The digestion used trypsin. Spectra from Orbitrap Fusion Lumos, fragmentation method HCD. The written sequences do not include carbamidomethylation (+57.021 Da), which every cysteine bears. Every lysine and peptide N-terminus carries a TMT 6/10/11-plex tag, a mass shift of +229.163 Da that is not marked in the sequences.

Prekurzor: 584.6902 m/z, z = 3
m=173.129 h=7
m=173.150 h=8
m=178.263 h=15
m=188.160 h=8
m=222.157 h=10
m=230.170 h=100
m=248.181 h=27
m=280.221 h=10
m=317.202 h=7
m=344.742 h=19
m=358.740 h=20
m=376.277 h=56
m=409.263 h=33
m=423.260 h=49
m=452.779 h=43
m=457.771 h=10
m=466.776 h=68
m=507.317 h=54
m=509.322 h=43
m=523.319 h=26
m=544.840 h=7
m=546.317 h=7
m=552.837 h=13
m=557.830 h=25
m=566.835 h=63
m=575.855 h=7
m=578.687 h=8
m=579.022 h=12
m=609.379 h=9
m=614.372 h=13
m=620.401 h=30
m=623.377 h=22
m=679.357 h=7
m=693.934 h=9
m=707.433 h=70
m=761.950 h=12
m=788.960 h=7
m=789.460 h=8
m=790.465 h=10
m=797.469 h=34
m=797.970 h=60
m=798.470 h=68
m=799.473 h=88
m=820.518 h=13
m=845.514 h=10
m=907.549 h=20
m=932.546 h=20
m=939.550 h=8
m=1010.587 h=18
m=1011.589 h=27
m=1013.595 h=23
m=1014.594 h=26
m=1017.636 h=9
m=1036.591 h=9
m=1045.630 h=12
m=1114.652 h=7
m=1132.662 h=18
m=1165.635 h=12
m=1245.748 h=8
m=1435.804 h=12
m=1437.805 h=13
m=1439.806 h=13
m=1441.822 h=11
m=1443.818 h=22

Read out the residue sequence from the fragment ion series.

Precursor: m/z 584.6902; charge: 3+; neutral mass: 1751.049 Da.

The y series goes from the C-terminus, and its starting value is water plus a proton (19.018):
y1 376.277: +357.259 = K(+229.16)
y2 507.317: +131.040 = M
y3 620.401: +113.084 = L/I
y4 707.433: +87.032 = S
y5 820.518: +113.085 = L/I
y6 907.549: +87.031 = S
y7 1036.591: +129.042 = E
y8 1165.635: +129.044 = E
Subtracting the last y ion from MH+: 586.42 = K(+229.16) with the terminal +229.16

Stepping through the b ions from the N-terminus, beginning from a proton (1.007):
b? 845.514: +844.507 = a gap, not read here
b? 932.546: +87.032 = S
b? 1045.630: +113.084 = L/I
b? 1132.662: +87.032 = S
b? 1245.748: +113.086 = L/I
From the last b ion to the whole peptide (MH+ - H2O): 488.30 = a gap that may be K(+229.16) + M (this step gives no order)

The matched peptide reads KEESISLMK and has a calculated mass of 1751.047 Da. The mass differences alone cannot distinguish L from I.

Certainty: 99%
Marked peaks: 230.170 (intact tag); 707.433 (y4); 466.776 (b4^2+); 566.835 (b6^2+); 376.277 (y1); 507.317 (y2); 423.260 (b3^2+); 620.401 (y3); 523.319 (b5^2+); 557.830 (b6-H2O^2+); 623.377 (b7^2+); 932.546 (b4); 358.740 (b2^2+); 907.549 (y6); 1132.662 (b6); 820.518 (y5); 614.372 (b7-H2O^2+); 579.022 (precursor-H2O^3+ isotope); 1165.635 (y8); 1045.630 (b5); 845.514 (b3); 457.771 (b4-H2O^2+); 1036.591 (y7); 1017.636 (a5); 578.687 (precursor-H2O^3+); 1245.748 (b7); 1114.652 (b6-H2O)